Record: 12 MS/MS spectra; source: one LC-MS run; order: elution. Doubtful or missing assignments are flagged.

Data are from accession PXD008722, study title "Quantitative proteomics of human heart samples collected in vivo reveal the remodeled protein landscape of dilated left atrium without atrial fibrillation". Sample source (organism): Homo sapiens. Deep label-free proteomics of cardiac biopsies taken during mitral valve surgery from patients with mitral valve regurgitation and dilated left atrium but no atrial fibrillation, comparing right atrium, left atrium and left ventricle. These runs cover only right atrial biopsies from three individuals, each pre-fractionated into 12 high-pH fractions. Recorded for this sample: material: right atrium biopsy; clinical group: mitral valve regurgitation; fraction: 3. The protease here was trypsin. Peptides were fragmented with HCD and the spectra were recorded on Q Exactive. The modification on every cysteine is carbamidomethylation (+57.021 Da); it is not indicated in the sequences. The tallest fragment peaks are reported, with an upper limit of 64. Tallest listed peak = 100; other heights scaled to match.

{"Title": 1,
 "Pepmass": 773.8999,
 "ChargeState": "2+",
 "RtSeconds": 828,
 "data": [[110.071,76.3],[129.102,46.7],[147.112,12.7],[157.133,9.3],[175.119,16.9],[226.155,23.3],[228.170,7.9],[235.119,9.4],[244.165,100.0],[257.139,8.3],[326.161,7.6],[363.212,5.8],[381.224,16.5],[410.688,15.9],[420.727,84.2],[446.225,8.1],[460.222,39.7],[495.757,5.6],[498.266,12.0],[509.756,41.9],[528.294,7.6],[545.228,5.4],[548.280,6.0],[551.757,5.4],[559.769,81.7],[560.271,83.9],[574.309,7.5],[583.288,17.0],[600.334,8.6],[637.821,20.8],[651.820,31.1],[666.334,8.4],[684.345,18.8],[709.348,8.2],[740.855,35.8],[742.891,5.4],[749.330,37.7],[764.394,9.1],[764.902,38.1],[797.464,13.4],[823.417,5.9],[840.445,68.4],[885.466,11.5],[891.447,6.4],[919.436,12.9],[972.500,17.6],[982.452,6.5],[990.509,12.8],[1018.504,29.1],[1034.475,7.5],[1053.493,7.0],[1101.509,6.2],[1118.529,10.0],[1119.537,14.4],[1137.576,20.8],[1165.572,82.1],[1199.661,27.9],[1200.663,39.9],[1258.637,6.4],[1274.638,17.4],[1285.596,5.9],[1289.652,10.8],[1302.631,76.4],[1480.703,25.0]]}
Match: RENPHDAVVFHPK as its M+1 isotope
Reliability: high, 99%
Mods: none
Monoisotopic mass: 1544.7848 Da
Bond coverage: 7 of 12
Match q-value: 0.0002
Source protein: Porphobilinogen deaminase (HMBS, P08397)
Peak labels: y2 (244.165), b10 (1165.572), b11 (1302.631), Imm-H (110.071), y1-H2O (129.102), b9^2 (509.756), b8^2 (460.222), parent-H2O^2 M+1 (764.902), b6 (749.330), b11^2 (651.820), b9 (1018.504), y2-H2O (226.155), a10 (1137.576), a11 (1274.638), b10^2 (583.288), y3 (381.224), b7^2 (410.688), y7 (797.464), b8 (919.436), a9 (990.509), y1 (147.112), PH internal (235.119), parent-H2O^2 (764.394), y4 (528.294), a8 (891.447), b11-NH3 (1285.596), y3-H2O (363.212)

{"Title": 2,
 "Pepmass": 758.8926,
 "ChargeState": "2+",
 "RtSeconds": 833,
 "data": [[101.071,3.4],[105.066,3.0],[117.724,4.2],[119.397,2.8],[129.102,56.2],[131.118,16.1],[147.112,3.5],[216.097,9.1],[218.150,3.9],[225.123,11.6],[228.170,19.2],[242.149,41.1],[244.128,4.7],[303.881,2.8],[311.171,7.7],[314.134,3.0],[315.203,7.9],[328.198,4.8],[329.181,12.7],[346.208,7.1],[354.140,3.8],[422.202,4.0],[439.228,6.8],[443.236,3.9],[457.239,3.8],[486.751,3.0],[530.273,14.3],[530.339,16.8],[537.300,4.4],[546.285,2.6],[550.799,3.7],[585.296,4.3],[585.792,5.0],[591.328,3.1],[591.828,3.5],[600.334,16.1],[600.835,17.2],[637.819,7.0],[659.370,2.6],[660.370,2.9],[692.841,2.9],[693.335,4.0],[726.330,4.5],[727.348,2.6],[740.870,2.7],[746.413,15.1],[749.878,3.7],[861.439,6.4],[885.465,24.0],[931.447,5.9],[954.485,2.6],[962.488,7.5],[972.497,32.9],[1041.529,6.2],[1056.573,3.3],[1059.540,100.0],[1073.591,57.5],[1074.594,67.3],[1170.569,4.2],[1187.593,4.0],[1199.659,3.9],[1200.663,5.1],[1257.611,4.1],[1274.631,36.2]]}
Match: LQSQPTDTDGGRLK as its M+1 isotope
Reliability: high, 99%
Mods: none
Monoisotopic mass: 1514.7689 Da
Bond coverage: 8 of 13
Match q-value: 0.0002
Source protein: WD repeat-containing protein 44 (WDR44, Q5JSH3)
Peak labels: y10 (1059.540), y1-H2O (129.102), b2 (242.149), y12 (1274.631), y5 (530.339), y7 (746.413), y10^2 (530.273), b3 (329.181), b2-NH3 (225.123), QS internal (216.097), b3-H2O (311.171), y9 (962.488), y12^2 (637.819), b4-H2O (439.228), y8 (861.439), y10-H2O (1041.529), y11-NH3^2 (585.792), y11-H2O^2 (585.296), y11-NH3 (1170.569), y12-NH3 (1257.611), y11 (1187.593), y13-NH3^2 (693.335), b4 (457.239), parent-NH3^2 (749.878), y1 (147.112), Imm-Q (101.071), PTD internal (314.134), y13-H2O^2 (692.841)

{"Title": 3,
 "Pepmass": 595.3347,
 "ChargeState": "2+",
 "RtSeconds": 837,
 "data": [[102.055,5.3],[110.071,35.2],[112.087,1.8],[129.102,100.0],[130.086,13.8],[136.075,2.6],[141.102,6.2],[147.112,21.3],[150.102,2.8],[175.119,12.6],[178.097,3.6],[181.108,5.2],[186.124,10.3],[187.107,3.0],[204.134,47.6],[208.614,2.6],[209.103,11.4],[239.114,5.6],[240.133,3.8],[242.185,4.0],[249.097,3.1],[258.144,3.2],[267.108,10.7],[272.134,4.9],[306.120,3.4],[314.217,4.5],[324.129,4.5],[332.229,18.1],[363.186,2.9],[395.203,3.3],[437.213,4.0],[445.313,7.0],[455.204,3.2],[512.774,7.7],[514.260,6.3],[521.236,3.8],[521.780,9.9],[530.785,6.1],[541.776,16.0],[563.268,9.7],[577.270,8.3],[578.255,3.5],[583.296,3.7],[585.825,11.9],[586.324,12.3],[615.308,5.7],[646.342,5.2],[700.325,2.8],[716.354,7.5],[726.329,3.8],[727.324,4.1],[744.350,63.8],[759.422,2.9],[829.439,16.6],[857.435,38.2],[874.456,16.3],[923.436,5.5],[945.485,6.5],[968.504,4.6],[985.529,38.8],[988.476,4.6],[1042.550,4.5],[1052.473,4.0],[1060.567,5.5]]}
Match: RDLETEIKGK as its M+1 isotope
Reliability: high, 99%
Mods: none
Monoisotopic mass: 1187.6510 Da
Bond coverage: 7 of 9
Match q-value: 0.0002
Source protein: Nebulette (NEBL, O76041)
Peak labels: y1-H2O (129.102), b6 (744.350), y2 (204.134), b8 (985.529), b7 (857.435), y1 (147.112), y3 (332.229), a7 (829.439), y1-NH3 (130.086), parent-NH3^2 (586.324), parent-H2O^2 (585.825), y2-H2O (186.124), b9^2 (521.780), b9-H2O^2 (512.774), a6 (716.354), y4 (445.313), b4 (514.260), b5 (615.308), Imm-E (102.055), b2 (272.134), b8-NH3 (968.504), b9 (1042.550), y3-H2O (314.217), b6-NH3 (727.324), IK internal (242.185), y2-NH3 (187.107), Imm-R-NH3 (112.087)

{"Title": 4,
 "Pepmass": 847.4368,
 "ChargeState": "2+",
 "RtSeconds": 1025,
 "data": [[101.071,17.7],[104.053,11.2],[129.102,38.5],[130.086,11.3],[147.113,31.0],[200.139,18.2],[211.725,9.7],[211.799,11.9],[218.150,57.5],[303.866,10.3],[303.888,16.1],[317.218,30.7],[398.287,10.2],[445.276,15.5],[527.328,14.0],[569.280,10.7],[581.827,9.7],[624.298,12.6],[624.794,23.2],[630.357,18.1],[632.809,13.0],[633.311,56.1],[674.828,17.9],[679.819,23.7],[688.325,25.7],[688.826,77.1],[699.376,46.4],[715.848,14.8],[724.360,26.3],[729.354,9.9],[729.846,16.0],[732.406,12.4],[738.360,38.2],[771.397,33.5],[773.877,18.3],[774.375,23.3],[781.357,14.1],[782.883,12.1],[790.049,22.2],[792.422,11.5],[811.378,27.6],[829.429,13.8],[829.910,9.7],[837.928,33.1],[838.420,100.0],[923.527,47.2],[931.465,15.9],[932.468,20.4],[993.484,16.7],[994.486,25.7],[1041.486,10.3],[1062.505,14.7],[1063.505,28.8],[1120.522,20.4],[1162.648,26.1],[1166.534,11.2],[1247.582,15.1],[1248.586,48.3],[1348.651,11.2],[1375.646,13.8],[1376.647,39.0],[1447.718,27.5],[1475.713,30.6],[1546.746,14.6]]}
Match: RLKEGDTMMGQQVAK as its M+2 isotope
Reliability: high, 99%
Mods: none
Monoisotopic mass: 1690.8495 Da
Bond coverage: 9 of 14
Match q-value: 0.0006
Source protein: Prostaglandin reductase 1 (PTGR1, Q14914)
Peak labels: b12^2 M+1 (688.826), y2 (218.150), b11 M+1 (1248.586), b6 (699.376), b12 M+1 (1376.647), y1-H2O (129.102), y1 (147.113), y3 (317.218), b9 M+1 (1063.505), b12^2 (688.325), y9 M+1 (994.486), b12-NH3^2 (679.819), b11^2 M+1 (624.794), b8 M+1 (932.468), y2-H2O (200.139), y6 (630.357), Imm-Q (101.071), y9 (993.484), b8 (931.465), y4 (445.276), b11 (1247.582), b9 (1062.505), b4 (527.328), b12 (1375.646), b11^2 (624.298), y1-NH3 (130.086), Imm-M (104.053), b3 (398.287)

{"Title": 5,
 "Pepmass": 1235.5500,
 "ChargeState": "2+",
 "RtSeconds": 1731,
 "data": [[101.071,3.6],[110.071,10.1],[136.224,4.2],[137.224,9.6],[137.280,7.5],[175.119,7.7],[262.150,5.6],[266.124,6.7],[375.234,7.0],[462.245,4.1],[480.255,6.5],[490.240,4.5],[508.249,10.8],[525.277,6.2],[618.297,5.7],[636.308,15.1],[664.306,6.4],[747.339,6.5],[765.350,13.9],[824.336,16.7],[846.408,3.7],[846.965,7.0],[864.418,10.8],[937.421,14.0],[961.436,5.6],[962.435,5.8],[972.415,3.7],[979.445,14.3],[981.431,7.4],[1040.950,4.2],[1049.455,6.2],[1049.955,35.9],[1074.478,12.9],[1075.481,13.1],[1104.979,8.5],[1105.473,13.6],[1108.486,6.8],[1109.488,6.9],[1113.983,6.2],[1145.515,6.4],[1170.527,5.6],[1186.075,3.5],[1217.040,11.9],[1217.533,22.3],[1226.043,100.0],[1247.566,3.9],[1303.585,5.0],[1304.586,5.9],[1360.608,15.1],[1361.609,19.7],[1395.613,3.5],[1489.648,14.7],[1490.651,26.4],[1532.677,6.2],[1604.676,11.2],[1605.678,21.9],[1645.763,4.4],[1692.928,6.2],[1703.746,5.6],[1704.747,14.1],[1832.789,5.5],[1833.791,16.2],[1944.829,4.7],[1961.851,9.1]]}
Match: ELQHQEVDEGGTAHLCCELSR as its M+2 isotope
Reliability: high, 99%
Mods: only the fixed ones
Monoisotopic mass: 2467.0856 Da
Bond coverage: 16 of 20
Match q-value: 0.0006
Source protein: Obscurin (OBSCN, Q5VST9)
Peak labels: parent-NH3^2 (1226.043), y18^2 M+1 (1049.955), y13 M+1 (1490.651), y14 M+1 (1605.678), y12 M+1 (1361.609), y6 (824.336), y16 M+1 (1833.791), b5 (636.308), y12 (1360.608), y13 (1489.648), b8 (979.445), y15 M+1 (1704.747), y7 (937.421), b6 (765.350), y19-NH3^2 M+1 (1105.473), y8 M+1 (1075.481), y8 (1074.478), y14 (1604.676), b4 (508.249), b7 (864.418), Imm-H (110.071), y19-NH3^2 (1104.979), y1 (175.119), y3 (375.234), b9 M+1 (1109.488), b9 (1108.486), QH internal (266.124), b6-H2O (747.339), a4 (480.255), y5 (664.306), y9 (1145.515), y18^2 (1049.455), y11 M+1 (1304.586), b8-H2O M+1 (962.435), b5-H2O (618.297), y15 (1703.746), y2 (262.150), b8-H2O (961.436), y16 (1832.789), y11 (1303.585), b4-H2O (490.240), y18-NH3^2 (1040.950), y17-NH3^2 (972.415), b7-H2O (846.408), Imm-Q (101.071)

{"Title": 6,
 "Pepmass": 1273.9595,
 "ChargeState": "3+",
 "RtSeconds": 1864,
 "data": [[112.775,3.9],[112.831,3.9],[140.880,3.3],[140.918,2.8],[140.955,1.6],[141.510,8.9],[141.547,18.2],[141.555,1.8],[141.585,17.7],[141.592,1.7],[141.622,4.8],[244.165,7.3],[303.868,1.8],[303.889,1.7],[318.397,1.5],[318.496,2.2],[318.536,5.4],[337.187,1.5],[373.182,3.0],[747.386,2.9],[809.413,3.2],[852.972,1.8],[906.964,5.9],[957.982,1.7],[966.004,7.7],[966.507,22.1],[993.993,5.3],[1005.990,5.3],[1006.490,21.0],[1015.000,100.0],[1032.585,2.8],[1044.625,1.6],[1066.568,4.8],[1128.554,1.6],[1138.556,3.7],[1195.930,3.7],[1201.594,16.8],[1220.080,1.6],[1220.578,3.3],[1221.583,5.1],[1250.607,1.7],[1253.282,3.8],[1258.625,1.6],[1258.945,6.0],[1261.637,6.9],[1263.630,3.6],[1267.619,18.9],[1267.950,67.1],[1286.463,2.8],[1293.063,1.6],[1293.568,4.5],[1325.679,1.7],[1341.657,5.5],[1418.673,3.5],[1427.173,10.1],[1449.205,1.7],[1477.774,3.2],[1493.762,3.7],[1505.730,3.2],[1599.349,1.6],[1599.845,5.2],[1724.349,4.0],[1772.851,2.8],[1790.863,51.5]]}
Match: TDRPLPENPYHSRPRPDPSPEIEGDLQPATHGSR as its M+1 isotope
Reliability: low, 60%
Peak labels: b17^2 (1015.000), parent-NH3^3 (1267.950), y17 (1790.863), y9 (966.507), b17-NH3^2 (1006.490), y32^3 (1201.594), b25^2 (1427.173), b17-H2O^2 (1005.990), y11 (1138.556), b25-NH3^2 (1418.673), b21^2 M+1 (1220.578), y27^2 (1505.730), b7 (809.413), b3 (373.182), y17-H2O (1772.851), b21^2 (1220.080), y21^2 (1128.554)

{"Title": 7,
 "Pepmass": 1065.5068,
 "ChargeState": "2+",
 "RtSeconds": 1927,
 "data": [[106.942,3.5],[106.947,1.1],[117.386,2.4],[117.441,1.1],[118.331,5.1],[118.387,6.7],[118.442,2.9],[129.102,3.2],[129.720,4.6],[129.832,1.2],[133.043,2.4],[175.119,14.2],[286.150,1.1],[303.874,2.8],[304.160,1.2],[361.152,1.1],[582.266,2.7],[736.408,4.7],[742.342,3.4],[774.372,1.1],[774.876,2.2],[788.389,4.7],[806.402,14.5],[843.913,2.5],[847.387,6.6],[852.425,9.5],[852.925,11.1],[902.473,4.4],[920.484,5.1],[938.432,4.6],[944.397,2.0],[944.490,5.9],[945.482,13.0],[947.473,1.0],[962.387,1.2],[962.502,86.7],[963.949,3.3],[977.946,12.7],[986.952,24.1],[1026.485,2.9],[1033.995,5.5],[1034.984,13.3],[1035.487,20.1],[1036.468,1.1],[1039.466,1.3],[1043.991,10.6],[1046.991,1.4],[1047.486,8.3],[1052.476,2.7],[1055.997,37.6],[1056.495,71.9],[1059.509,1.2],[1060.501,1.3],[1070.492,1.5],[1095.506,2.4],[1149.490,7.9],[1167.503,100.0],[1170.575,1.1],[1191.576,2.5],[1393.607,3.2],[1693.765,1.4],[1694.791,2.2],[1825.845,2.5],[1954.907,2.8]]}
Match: YFDRINENDPEYIRER as its M+1 isotope
Reliability: high, 99%
Mods: none
Monoisotopic mass: 2127.9974 Da
Bond coverage: 8 of 15
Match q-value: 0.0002
Source protein: Gamma-adducin (ADD3, Q9UEY8)
Peak labels: b9 (1167.503), y7 (962.502), parent-NH3^2 (1056.495), parent-H2O^2 (1055.997), y1 (175.119), y7-NH3 (945.482), b15^2 (977.946), y13^2 M+1 (852.925), y13^2 (852.425), b9-H2O (1149.490), y7-H2O (944.490), PEYIRE internal (788.389), y5 (736.408), b7 (938.432), b11 (1393.607), b4 (582.266), b8 (1052.476), b14 (1825.845), y9 (1191.576), y13-NH3^2 (843.913), y12^2 M+1 (774.876), y8-NH3 (1060.501), y2 (304.160), y8-H2O (1059.509), y2-H2O (286.150), y12^2 (774.372)

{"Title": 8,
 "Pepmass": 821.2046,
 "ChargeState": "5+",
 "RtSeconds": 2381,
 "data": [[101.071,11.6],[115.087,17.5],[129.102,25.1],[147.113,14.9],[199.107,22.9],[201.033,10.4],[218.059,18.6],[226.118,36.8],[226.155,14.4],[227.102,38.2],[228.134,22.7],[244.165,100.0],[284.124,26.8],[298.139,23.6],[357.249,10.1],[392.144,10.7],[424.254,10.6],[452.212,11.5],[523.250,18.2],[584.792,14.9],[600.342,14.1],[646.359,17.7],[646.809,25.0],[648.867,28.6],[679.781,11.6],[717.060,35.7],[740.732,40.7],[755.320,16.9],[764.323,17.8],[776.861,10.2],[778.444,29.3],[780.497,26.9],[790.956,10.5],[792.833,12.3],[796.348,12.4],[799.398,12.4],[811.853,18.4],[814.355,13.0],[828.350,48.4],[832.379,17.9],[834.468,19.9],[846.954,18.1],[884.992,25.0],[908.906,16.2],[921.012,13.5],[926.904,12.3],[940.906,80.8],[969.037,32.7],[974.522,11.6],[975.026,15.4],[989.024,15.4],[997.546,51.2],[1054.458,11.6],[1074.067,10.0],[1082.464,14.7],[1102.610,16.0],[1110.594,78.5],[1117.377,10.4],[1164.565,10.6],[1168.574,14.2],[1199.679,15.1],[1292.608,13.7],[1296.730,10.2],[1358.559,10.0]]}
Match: GCTM(+15.99)GPHCAEKLPEAPQPEGPATSSSLQEQKPLNVIPK as its M+2 isotope
Reliability: medium, 80%
Peak labels: y2 (244.165), b17^2 (940.906), y21^2 (1110.594), y19^2 (997.546), b15^2 (828.350), y21^3 (740.732), PE internal (227.102), PQ internal (226.118), y18^2 (969.037), y7 (780.497), PEG internal (284.124), y1-H2O (129.102), y16^2 (884.992), PEA internal (298.139), PE-CO internal (199.107), LN internal (228.134), y15^2 (834.468), b2 (218.059), PEAPQ internal (523.250), y18^3 (646.359), y1 (147.113), b20^2 (1082.464), y2-H2O (226.155), b14^2 (792.833), b12^2 (679.781), Imm-Q (101.071), PQPE internal (452.212), PLNV internal (424.254), y14^2 (790.956), b10 (1117.377), y3 (357.249), b12 (1358.559)

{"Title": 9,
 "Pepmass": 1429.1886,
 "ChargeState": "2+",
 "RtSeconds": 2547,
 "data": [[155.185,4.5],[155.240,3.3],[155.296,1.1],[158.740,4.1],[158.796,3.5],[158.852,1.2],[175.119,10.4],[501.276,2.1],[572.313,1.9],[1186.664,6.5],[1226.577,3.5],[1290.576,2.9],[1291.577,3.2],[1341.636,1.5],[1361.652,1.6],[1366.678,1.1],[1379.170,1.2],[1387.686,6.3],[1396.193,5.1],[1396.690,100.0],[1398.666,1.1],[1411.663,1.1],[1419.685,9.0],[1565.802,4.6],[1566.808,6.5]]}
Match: KRSEAPPHIFSISDNAYQYM(+15.99)LTDR as its M+2 isotope
Reliability: very low, 30%
Could also be: KRSEAPPHIFSISDN(+0.98)AYQYM(+15.99)LTDR as its M+1 isotope (very low, 20%); KRSEAPPHIFSISDNAYQ(+0.98)YM(+15.99)LTDR as its M+1 isotope (very low, 10%)
A deamidated peptide is hard to tell from a heavier isotope of the unmodified one.
Peak labels for the leading candidate: parent-CH4SO^2 M+1 (1396.690), y1 (175.119), parent-NH3^2 (1419.685), b14 M+1 (1566.808), parent-CH4SO^2 (1396.193), b14 (1565.802), y10-CH4SO (1226.577), y10 M+1 (1291.577), y10 (1290.576), b4 (501.276), b5 (572.313)

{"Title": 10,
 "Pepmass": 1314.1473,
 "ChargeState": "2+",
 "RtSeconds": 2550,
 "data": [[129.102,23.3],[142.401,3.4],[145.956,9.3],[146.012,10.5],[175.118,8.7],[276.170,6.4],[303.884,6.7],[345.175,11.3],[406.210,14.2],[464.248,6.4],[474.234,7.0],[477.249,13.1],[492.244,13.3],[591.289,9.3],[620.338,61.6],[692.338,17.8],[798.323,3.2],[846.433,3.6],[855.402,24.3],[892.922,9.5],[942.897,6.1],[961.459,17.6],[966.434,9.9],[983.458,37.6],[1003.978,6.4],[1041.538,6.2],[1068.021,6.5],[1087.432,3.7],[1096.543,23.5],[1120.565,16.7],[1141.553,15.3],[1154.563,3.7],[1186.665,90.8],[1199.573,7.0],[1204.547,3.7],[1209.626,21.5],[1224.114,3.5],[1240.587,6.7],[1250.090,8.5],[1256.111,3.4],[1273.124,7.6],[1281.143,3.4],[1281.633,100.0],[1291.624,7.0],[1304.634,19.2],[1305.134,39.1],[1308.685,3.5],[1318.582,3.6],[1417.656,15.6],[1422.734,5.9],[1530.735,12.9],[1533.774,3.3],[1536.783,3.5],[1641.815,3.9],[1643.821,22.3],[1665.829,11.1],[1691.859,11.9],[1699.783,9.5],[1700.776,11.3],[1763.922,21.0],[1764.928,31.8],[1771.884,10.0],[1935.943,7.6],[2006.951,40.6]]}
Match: KTDFKPEDENNVLIQYTNACVK as its M+1 isotope
Reliability: high, 99%
Mods: only the fixed ones
Monoisotopic mass: 2625.2745 Da
Bond coverage: 17 of 21
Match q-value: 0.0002
Source protein: Exocyst complex component 5 (EXOC5, O00471)
Peak labels: b5 (620.338), y17 (2006.951), parent-NH3^2 (1305.134), y8 (983.458), y7 (855.402), y9 (1096.543), y1-H2O (129.102), b14 (1643.821), y10 (1209.626), parent-H2O^2 (1304.634), y6 (692.338), b8 (961.459), b12 (1417.656), y19^2 (1141.553), y3 (406.210), b4 (492.244), y4 (477.249), b13 (1530.735), b3 (345.175), y14 (1665.829), b15 (1771.884), y8-NH3 (966.434), y5 (591.289), b4-H2O (474.234), b21^2 (1240.587), y18^2 (1068.021), y17^2 (1003.978), a4 (464.248), FK internal (276.170), y12 (1422.734), b10 (1204.547), b11 (1318.582), b7 (846.433), y13 (1536.783), y11 (1308.685)

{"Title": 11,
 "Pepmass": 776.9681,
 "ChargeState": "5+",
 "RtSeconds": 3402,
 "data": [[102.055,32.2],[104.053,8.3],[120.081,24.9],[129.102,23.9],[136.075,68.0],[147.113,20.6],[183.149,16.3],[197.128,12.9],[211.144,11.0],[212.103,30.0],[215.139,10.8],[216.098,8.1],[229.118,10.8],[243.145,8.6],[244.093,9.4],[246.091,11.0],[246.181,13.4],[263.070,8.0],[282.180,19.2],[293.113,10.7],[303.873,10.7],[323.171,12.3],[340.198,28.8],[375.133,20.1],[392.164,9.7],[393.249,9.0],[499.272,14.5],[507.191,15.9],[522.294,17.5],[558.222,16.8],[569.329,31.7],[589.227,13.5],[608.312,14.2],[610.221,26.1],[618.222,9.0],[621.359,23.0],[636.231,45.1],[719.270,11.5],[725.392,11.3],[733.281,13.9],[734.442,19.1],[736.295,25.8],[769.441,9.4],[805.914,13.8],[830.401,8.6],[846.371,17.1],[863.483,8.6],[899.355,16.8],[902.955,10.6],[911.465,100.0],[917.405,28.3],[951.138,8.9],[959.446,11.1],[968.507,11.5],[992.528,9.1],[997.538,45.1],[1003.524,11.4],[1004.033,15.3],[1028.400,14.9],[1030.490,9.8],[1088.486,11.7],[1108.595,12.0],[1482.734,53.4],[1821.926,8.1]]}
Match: MNEVDFYEPFM(+15.99)DEPIAIPNKPYTEEELVEFVK as its M+2 isotope
Reliability: fairly high, 90%
Could also be: MNEVDFYEP(+15.99)FMDEPIAIPNKPYTEEELVEFVK as its M+2 isotope (very low, 5%)
Too few site-determining ions to place the modification firmly.
Mods: oxidation on M11
Monoisotopic mass: 3877.7994 Da
Bond coverage: 19 of 31
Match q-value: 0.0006
Source protein: Calsequestrin-2 (CASQ2, O14958)
Peak labels for the leading candidate: y15^2 (911.465), Imm-Y (136.075), y12 (1482.734), PFM(+15.99)DE internal (636.231), Imm-E (102.055), PN internal (212.103), PNK internal (340.198), b6 (736.295), Imm-F (120.081), y1-H2O (129.102), y5 (621.359), y1 (147.113), b3 (375.133), PIA internal (282.180), y6 (734.442), y4 (522.294), b7 (899.355), PI-CO internal (183.149), PFM(+15.99)D internal (507.191), y17^2 M+1 (1004.033), b8 (1028.400), PFM(+15.99)DEP internal (733.281), y13^2 (805.914), b5 (589.227), y2 (246.181), y3^2 (197.128), y19^2 (1108.595), b6-NH3 (719.270), y17^2 (1003.524), b2 (246.091), PI internal (211.144), EV internal (229.118), YE internal (293.113), y15-NH3^2 (902.955), PFM(+15.99) internal (392.164), NE internal (244.093), y8 (992.528), y3 (393.249), y24^3 (951.138), y7 (863.483), NK internal (243.145), Imm-M (104.053), NE-CO internal (216.098), y15 (1821.926), M(+15.99)D internal (263.070)

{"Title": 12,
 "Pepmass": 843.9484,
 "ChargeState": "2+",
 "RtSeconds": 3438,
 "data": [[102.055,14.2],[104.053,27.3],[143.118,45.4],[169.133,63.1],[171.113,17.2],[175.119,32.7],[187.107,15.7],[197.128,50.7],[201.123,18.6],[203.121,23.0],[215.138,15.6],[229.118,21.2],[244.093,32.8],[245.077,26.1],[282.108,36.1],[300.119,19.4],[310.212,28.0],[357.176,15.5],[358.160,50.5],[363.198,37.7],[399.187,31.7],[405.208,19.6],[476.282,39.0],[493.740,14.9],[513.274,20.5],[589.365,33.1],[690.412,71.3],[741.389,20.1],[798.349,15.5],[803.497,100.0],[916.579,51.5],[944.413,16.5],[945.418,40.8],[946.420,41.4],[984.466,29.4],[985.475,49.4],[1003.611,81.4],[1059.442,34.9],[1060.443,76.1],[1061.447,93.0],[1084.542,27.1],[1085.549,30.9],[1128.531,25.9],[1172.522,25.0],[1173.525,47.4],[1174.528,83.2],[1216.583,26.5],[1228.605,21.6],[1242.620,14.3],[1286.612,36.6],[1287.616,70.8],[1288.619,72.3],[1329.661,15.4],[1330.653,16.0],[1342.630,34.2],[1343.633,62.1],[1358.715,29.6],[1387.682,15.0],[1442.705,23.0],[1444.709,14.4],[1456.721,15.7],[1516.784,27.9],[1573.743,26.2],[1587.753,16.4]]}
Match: GLGTD(-18.01)EESILTLLTSR
Reliability: medium, 65%
Could also be: GLGTDE(-18.01)ESILTLLTSR (very low, 10%); GLGTDEE(-18.01)SILTLLTSR (very low, 10%)
Too few site-determining ions to place the modification firmly.
Source protein: Annexin A5 (ANXA5, P08758)
Peak labels for the leading candidate: y7 (803.497), y9 (1003.611), y6 (690.412), y8 (916.579), a2 (143.118), y4 (476.282), y3 (363.198), y5 (589.365), y1 (175.119), y12 (1358.715), y14 (1516.784), b2 (171.113), Imm-E (102.055)